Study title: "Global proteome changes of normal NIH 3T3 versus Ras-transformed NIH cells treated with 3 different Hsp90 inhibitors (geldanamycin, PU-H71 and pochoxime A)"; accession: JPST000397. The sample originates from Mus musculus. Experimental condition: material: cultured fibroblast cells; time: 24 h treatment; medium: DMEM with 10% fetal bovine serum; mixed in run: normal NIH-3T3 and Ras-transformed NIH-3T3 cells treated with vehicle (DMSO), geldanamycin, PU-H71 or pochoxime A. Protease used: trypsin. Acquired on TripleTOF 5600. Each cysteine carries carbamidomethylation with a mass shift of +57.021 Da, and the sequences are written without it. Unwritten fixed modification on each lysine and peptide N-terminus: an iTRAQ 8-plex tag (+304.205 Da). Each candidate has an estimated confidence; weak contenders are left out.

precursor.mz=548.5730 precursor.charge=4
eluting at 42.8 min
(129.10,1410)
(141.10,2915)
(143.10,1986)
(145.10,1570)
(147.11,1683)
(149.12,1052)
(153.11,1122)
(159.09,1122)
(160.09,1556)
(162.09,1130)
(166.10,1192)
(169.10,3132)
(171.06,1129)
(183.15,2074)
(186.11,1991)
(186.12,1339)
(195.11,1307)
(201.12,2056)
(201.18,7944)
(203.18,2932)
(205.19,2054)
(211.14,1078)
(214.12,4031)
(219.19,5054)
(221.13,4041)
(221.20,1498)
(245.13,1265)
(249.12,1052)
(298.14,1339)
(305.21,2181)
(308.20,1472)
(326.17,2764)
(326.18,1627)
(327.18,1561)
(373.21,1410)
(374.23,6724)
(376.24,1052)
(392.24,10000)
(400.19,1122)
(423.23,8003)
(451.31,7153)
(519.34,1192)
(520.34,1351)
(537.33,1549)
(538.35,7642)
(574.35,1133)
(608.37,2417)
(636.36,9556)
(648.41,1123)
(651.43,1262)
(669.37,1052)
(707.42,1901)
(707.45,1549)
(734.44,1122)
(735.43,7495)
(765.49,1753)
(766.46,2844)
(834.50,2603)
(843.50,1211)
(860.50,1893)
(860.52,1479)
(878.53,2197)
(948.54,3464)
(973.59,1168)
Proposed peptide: SPFVVNVAPPLDLSK 99%
Modified residues: only the fixed ones
Chemical formula: C88[13C]14H167N23[15N]2O27
Calculated monoisotopic mass: 2190.2874 Da
Share of listed intensity explained: 43%
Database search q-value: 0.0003
Source protein: Filamin-C (Flnc, Q8VHX6)
Protein positions: 955-969
Neutral mass: 2190.263 Da
Residues whose order the peaks leave open: P2-F3, V7-A8, P9-L11
Peak labels: 308.20 is int(PPL), 326.17 is int(PLD), 392.24 is b1, 423.23 is int(PPLD), 451.31 is y1, 520.34 is y2-H2O, 537.33 is y7++, 538.35 is y2, 608.37 is a3, 636.36 is b3, 651.43 is y3, 735.43 is b4, 766.46 is y4, 834.50 is b5, 843.50 is y13-NH3++, 948.54 is b6